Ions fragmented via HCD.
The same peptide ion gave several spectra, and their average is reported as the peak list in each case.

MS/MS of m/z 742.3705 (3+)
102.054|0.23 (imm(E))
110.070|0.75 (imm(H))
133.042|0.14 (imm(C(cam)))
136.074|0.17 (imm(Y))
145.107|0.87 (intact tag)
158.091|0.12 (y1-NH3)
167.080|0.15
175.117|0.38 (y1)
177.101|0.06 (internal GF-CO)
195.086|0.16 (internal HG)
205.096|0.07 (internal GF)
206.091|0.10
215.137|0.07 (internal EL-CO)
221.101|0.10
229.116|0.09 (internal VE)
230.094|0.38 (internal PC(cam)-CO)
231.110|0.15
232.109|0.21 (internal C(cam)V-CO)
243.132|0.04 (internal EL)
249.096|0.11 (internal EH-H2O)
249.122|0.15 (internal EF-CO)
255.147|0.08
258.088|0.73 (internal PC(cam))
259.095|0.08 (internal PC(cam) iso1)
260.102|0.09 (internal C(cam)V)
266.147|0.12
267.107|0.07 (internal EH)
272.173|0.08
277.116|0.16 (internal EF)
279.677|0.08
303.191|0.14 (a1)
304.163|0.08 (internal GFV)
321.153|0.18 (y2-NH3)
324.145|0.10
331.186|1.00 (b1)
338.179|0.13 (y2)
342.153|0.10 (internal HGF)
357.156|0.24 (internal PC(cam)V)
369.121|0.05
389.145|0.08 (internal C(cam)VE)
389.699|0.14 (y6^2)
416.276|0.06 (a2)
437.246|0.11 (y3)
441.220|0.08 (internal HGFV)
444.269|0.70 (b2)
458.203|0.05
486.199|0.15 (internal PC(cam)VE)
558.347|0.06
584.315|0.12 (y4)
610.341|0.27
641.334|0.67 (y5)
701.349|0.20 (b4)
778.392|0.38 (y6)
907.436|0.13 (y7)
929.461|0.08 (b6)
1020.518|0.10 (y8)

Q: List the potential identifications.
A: (itraq4)-WIPC(cam)VEFELEHGFVYR
Certainty: 99%
Competing matches: none in contention

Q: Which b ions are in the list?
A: b1, b2, b4 and b6.

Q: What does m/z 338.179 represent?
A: m/z 338.179 is identified as y2, representing the last 2 residues (YR), charge 1+.